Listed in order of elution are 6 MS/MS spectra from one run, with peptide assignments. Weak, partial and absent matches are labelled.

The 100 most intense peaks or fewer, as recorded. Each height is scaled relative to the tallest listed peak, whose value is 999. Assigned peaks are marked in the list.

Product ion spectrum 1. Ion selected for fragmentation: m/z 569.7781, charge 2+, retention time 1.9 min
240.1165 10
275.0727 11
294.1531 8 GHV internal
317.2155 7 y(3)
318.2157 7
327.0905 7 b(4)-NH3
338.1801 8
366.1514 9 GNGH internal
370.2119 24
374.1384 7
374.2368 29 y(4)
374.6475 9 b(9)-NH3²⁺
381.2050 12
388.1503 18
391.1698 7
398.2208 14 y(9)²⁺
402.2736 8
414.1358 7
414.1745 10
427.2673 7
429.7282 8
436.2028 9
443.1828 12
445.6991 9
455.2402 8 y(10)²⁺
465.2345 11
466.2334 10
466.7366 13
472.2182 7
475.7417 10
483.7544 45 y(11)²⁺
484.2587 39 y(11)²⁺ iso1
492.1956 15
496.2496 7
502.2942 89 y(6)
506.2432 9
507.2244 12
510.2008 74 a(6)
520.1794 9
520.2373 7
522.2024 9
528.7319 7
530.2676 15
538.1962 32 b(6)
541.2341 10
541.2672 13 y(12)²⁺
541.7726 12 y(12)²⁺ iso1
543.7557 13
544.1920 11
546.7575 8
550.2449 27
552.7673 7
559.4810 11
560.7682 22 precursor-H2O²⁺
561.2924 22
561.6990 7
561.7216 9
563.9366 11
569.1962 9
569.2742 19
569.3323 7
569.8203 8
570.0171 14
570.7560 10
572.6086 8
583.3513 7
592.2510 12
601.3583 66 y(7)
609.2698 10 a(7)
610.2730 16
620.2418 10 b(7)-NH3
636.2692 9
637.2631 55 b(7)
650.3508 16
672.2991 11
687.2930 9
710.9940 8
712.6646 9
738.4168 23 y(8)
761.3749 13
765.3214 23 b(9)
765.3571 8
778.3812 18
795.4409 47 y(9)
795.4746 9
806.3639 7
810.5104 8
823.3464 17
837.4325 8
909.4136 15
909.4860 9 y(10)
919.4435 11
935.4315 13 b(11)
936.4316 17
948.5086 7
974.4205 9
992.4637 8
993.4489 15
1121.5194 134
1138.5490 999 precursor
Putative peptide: GDGNGHVGAGLGK
Reliability: very high
Monoisotopic mass: 1137.5527 Da | Measured neutral mass: 1137.542 Da | Termini: one end was not made by the enzyme

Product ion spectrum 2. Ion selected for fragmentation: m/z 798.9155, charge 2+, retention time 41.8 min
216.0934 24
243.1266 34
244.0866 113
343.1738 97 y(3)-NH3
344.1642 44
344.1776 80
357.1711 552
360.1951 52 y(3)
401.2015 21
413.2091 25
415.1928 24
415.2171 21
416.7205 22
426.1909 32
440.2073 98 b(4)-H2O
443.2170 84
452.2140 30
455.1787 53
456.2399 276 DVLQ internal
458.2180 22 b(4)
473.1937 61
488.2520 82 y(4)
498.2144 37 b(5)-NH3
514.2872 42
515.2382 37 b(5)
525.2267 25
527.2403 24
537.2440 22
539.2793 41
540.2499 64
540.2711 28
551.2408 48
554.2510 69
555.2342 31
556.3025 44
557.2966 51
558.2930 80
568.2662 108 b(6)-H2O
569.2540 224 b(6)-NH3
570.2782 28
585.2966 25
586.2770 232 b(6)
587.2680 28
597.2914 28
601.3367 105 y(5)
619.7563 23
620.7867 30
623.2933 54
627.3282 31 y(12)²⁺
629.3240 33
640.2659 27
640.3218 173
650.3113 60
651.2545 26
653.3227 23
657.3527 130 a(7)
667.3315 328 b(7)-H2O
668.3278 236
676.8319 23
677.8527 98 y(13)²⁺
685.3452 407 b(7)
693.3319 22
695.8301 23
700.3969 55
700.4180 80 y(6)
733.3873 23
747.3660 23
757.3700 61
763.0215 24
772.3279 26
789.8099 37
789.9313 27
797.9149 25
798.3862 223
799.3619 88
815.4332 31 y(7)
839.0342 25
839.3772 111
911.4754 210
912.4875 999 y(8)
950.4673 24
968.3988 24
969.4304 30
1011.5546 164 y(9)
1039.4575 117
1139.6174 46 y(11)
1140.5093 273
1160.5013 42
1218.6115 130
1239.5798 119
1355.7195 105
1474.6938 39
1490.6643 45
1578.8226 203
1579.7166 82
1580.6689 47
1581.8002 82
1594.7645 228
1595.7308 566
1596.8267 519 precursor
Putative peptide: LQ(+0.98)TNGAVPDVLQQGR
Reliability: very high
Monoisotopic mass: 1595.8267 Da | Measured neutral mass: 1595.816 Da

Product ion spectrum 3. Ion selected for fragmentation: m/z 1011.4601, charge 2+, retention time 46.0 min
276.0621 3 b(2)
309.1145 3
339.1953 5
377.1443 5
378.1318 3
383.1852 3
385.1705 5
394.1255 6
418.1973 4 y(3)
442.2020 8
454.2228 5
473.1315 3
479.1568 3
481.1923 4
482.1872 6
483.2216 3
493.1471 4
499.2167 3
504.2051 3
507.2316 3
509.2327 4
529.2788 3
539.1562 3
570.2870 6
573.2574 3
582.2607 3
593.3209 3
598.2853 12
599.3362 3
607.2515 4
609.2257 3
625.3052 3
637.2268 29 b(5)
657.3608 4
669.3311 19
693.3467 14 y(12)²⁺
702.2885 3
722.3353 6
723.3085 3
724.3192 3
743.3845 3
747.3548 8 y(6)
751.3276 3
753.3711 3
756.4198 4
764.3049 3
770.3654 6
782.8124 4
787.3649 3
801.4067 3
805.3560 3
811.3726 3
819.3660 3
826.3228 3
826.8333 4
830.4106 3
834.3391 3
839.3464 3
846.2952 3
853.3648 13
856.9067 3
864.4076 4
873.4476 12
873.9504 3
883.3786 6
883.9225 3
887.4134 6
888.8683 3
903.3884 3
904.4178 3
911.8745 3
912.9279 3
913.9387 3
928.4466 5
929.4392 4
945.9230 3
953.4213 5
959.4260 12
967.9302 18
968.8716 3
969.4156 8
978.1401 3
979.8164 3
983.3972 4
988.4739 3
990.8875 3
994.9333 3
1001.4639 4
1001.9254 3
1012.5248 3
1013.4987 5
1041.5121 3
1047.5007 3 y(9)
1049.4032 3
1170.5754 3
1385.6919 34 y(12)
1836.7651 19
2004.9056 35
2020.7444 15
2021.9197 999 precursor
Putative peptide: C(+57.02)DFN(+0.98)VPLQDGKITDENR
Reliability: low
Could also be: C(+57.02)DFNVPLQDGKITDENR isolated at M+1 (very low)
Measured neutral mass: 2020.906 Da

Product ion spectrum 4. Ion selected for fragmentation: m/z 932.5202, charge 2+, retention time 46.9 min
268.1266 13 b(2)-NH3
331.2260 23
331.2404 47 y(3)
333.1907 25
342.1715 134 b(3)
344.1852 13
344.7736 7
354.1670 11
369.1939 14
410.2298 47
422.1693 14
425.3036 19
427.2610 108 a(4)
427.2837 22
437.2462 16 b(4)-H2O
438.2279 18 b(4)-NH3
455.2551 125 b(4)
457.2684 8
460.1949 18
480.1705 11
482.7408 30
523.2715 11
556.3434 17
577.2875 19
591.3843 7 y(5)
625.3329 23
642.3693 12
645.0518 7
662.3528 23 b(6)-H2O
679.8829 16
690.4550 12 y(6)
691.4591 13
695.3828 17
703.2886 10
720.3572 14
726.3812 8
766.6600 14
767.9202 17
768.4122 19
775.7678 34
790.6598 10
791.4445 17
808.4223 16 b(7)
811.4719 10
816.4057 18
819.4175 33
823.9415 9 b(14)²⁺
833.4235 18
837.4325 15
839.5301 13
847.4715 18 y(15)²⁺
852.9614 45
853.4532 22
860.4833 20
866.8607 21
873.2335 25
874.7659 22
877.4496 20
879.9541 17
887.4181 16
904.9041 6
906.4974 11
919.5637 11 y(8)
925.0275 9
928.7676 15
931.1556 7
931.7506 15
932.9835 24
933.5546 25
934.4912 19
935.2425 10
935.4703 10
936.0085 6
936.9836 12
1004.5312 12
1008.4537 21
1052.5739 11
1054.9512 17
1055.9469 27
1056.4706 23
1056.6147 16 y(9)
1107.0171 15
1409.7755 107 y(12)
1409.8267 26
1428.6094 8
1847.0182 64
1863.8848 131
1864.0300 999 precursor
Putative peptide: (+57.02)-INGIPQQHTQVLFIAK
Reliability: low
Measured neutral mass: 1863.026 Da

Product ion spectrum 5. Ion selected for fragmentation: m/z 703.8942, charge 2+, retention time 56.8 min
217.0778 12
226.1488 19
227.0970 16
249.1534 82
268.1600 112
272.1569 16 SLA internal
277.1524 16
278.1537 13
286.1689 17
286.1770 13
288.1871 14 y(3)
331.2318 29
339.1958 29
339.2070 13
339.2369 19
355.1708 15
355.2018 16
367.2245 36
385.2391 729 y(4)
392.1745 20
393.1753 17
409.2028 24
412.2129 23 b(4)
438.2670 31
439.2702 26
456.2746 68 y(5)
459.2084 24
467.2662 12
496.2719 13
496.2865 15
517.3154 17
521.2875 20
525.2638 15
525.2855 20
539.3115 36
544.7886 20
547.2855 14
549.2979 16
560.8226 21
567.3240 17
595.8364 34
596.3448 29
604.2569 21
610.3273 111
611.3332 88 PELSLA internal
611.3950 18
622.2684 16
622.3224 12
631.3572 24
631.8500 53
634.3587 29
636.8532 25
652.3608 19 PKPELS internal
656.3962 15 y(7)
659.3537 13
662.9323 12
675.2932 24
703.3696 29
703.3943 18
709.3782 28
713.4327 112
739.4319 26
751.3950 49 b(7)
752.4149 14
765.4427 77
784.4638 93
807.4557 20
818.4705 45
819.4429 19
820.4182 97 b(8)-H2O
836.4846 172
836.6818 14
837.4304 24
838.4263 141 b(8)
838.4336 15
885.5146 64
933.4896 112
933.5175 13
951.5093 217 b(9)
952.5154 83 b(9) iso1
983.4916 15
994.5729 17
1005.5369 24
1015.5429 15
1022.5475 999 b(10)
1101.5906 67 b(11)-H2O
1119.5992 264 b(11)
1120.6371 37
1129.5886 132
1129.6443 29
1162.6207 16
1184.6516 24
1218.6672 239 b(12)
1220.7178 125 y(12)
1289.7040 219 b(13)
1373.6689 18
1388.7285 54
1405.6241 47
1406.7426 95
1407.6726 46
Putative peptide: GEPKPELSLAPVAV
Reliability: very high
Monoisotopic mass: 1405.7817 Da | Measured neutral mass: 1405.774 Da | Termini: one end was not made by the enzyme

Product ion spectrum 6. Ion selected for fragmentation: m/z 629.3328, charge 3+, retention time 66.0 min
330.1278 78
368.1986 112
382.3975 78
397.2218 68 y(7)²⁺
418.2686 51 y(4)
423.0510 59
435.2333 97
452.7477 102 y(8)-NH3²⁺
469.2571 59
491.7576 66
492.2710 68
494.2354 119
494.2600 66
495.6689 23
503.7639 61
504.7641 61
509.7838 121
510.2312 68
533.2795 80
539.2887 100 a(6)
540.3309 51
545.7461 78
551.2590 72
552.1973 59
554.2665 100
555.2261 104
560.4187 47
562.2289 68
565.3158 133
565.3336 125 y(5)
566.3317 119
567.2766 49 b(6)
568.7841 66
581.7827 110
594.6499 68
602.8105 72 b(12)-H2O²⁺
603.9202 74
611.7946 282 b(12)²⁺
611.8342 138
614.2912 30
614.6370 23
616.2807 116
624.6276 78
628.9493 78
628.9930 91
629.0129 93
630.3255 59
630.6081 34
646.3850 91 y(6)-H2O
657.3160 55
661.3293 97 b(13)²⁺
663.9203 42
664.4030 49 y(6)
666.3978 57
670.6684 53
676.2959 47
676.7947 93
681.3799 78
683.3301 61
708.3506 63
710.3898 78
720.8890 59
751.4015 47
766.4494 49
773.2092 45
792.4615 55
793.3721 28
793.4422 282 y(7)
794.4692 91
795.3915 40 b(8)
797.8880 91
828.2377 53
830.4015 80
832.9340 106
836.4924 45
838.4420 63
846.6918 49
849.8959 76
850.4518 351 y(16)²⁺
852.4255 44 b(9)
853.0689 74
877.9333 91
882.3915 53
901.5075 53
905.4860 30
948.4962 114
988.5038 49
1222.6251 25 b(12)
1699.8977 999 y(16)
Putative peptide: SVATAHLDGLQEVFGLTK
Reliability: high
Monoisotopic mass: 1884.9945 Da | Measured neutral mass: 1884.977 Da | Termini: one end was not made by the enzyme

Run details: The protease here was trypsin.